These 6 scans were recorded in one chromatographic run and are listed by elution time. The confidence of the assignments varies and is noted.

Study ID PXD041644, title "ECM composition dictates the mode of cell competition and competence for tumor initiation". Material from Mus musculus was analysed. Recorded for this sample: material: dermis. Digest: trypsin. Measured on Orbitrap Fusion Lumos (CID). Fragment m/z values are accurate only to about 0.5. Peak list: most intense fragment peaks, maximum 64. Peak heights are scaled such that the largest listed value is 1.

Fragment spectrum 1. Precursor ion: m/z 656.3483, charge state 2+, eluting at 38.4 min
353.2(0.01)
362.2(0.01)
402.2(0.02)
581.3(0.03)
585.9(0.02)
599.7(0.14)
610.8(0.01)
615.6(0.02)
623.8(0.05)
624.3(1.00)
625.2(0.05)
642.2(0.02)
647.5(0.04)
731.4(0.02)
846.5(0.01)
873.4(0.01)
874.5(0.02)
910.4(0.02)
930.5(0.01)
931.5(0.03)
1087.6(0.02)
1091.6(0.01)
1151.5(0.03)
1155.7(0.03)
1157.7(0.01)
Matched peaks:
402.2 y3
581.3 b2
910.4 b5
647.5 prec-H2O(2+)
ID: [+304.2071]-M[+15.9949]EISELNR [high]
Error: -0.3 ppm
Explained intensity: 6%
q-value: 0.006
Stretches of unproven order: M1-E2, I3-E5, L6-R8

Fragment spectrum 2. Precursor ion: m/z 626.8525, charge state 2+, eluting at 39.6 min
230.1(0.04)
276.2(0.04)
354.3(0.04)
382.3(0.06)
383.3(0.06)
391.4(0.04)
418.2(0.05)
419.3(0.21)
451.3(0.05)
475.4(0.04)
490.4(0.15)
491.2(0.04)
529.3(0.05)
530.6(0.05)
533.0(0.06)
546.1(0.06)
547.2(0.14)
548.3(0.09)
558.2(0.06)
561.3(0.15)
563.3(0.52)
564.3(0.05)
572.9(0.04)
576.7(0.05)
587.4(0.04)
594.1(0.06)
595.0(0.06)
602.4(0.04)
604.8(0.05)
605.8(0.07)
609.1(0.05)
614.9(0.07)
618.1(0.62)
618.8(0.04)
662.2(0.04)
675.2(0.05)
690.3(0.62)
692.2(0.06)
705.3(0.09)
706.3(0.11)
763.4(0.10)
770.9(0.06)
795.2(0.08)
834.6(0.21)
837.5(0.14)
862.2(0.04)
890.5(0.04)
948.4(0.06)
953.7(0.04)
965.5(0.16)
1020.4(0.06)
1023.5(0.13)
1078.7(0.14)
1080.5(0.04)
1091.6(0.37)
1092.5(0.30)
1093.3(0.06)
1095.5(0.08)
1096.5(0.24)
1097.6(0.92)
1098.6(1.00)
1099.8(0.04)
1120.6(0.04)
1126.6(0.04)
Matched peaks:
563.3 y4
763.4 y6
382.3 y6(2+)
834.6 y7
419.3 b1
490.4 b2
561.3 b3
690.3 b4
837.5 b5
965.5 b6
1078.7 b7
391.4 a1
618.1 prec-H2O(2+)
491.2 b2+i
564.3 y4+i
ID: [+304.2071]-NAAEFQLR [very high]
Error: +0.7 ppm
Explained intensity: 38%
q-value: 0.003
Source protein: Alpha-1B-glycoprotein (A1bg, Q19LI2)
Protein's organism: Mus musculus
Stretches of unproven order: none

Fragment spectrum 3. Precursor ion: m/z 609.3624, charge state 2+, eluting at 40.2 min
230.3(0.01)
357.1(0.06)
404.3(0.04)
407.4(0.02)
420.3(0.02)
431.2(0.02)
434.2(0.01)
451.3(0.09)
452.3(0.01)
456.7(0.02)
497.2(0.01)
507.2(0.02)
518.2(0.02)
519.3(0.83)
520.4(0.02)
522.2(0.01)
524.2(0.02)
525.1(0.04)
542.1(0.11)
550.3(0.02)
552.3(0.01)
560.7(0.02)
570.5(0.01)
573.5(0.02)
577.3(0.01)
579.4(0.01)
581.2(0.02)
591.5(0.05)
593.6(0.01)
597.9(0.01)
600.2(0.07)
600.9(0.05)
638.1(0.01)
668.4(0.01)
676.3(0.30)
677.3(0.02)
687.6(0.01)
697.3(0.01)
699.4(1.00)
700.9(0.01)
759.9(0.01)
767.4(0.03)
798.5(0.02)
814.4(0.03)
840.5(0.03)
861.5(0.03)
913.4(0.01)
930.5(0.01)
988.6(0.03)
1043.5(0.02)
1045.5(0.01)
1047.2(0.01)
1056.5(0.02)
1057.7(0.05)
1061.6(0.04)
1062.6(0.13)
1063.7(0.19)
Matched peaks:
699.4 y6
404.3 b1
519.3 b2
1043.5 b7
520.4 b2+i
ID: [+304.2071]-VDPQSVIR [moderate]

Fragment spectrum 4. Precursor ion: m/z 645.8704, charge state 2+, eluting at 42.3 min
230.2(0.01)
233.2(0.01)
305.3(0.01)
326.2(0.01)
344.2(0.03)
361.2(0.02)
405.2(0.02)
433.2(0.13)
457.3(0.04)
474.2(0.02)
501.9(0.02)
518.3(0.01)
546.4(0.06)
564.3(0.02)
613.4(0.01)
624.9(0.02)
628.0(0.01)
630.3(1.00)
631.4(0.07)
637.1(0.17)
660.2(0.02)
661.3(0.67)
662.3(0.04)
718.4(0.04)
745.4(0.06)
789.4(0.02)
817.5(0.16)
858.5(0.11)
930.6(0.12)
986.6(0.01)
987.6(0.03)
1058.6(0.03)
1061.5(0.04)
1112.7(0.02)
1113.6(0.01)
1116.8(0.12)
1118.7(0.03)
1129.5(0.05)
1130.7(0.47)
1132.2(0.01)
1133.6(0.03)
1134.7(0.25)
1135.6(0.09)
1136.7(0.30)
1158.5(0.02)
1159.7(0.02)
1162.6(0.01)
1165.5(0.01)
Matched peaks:
361.2 y3
474.2 y4
630.3 y6
745.4 y7
858.5 y8
433.2 b1
546.4 b2
661.3 b3
718.4 b4
817.5 b5
930.6 b6
987.6 b7
1116.8 b8
344.2 y3-NH3
457.3 y4-NH3
405.2 a1
518.3 a2
637.1 prec-H2O(2+)
631.4 y6+i
662.3 b3+i
ID: [+304.2071]-QLDGVLGER [very high]
Error: -0.1 ppm
Explained intensity: 65%
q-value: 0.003
Source protein: Keratin, type II cytoskeletal 5 (Krt5, Q922U2)
Protein's organism: Mus musculus
Stretches of unproven order: none

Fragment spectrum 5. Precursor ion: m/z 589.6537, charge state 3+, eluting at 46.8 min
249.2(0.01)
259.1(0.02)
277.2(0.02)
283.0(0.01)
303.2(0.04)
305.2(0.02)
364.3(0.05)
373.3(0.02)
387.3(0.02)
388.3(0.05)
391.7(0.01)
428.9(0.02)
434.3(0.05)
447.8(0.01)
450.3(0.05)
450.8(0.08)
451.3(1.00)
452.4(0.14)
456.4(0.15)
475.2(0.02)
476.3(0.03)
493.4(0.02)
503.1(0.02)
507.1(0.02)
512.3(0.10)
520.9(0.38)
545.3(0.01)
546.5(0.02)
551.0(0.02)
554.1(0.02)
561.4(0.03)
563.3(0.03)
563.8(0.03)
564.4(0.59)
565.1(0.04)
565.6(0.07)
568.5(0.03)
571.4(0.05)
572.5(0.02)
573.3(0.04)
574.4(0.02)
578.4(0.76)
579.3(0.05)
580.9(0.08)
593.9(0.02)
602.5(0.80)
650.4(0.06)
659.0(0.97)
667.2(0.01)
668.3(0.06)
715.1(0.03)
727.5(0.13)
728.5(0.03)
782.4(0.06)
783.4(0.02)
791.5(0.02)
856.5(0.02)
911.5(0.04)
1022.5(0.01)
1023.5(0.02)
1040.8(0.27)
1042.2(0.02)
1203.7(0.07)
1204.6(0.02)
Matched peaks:
451.3 y1
564.4 y2
727.5 y3
364.3 y3(2+)
856.5 y4
668.3 b3
782.4 b4
911.5 b5
456.4 b5(2+)
520.9 b6(2+)
1203.7 b7
602.5 b7(2+)
659.0 b8(2+)
546.5 y2-H2O
1023.5 b6-NH3
452.4 y1+i
728.5 y3+i
783.4 b4+i
1204.6 b7+i
ID: [+304.2071]-ESFNEEYLK[+304.2071] [very high]
Error: +0.5 ppm
Explained intensity: 66%
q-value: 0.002
Source protein: Acid sphingomyelinase-like phosphodiesterase 3b (Smpdl3b, P58242)
Protein's organism: Mus musculus
Stretches of unproven order: E1-F3

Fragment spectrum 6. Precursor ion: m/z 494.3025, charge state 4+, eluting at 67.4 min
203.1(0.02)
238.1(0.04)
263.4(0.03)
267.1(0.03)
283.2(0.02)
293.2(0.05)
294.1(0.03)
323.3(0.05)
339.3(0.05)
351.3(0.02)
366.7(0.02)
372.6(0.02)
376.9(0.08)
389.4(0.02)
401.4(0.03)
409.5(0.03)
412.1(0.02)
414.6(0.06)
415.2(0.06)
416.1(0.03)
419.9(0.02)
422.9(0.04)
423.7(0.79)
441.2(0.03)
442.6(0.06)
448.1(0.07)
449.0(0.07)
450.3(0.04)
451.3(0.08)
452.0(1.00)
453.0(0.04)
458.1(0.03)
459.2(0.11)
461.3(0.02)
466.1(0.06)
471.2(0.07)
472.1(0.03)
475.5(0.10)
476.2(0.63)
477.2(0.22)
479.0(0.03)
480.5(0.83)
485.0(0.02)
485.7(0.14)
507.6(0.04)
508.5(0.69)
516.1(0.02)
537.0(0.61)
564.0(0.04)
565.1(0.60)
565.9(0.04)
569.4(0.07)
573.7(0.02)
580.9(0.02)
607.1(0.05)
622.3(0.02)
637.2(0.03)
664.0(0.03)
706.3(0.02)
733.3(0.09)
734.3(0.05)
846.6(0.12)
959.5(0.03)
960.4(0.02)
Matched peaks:
451.3 y1
452.0 y6(2+)
508.5 y7(2+)
565.1 y8(2+)
376.9 y8(3+)
475.5 b2
733.3 b4
846.6 b5
959.5 b6
480.5 b6(2+)
537.0 b7(2+)
423.7 b5(2+) or y5(2+)
734.3 b4+i
ID: [+304.2071]-GLEELLIGGSHLK[+304.2071] [very high]
Error: +0.1 ppm
Explained intensity: 65%
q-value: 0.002
Source protein: Collagen alpha-1(VI) chain (Col6a1, Q04857)
Protein's organism: Mus musculus
Stretches of unproven order: G1-L2, G8-L12